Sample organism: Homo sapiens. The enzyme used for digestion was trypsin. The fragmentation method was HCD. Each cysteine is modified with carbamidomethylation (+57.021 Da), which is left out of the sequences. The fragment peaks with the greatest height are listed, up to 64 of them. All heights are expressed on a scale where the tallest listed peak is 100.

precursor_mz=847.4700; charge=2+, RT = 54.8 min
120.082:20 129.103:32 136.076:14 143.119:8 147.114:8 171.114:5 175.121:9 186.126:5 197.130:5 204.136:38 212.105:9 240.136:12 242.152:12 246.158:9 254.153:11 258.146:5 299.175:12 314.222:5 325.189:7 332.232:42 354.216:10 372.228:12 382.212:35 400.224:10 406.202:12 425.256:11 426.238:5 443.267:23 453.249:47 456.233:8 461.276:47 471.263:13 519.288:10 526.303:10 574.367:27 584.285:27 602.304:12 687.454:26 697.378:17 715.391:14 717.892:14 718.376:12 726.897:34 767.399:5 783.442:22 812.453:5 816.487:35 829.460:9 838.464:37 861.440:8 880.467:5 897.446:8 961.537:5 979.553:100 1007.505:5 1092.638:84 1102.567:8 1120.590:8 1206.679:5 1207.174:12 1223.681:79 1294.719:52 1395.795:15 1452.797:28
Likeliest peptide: AGLGTAMLYELIEKGK
Estimated probability: 99%
Monoisotopic mass: 1692.9120 Da
Error: +7.9 ppm
Share of listed intensity explained: 85%
Order not shown by the fragments: A1-G2
Peaks accounted for: y1-H2O = 129.10, Y immonium = 136.08, int(GL-CO) = 143.12, y1 = 147.11, int(GL) = 171.11, y2-H2O = 186.13, y2 = 204.14, int(EK-H2O) = 240.14, b3 = 242.15, int(EK) = 258.15, b4 = 299.18, y3-H2O = 314.22, y3 = 332.23, a5 = 372.23, b5-H2O = 382.21, b5 = 400.22, int(LYE) = 406.20, y4-H2O = 443.27, b6-H2O = 453.25, y4 = 461.28, b6 = 471.26, int(LYEL) = 519.29, y5 = 574.37, b7-H2O = 584.29, b7 = 602.30, y6 = 687.45, b8-H2O = 697.38, b8 = 715.39, y13-H2O^2+ = 717.89, y13-NH3^2+ = 718.38, y13^2+ = 726.90, y14^2+ = 783.44, y7 = 816.49, precursor-H2O^2+ = 838.46, y8-H2O = 961.54, y8 = 979.55, b10 = 1007.51, y9 = 1092.64, b11-H2O = 1102.57, b11 = 1120.59, y10 = 1223.68, y11 = 1294.72, y13 = 1452.80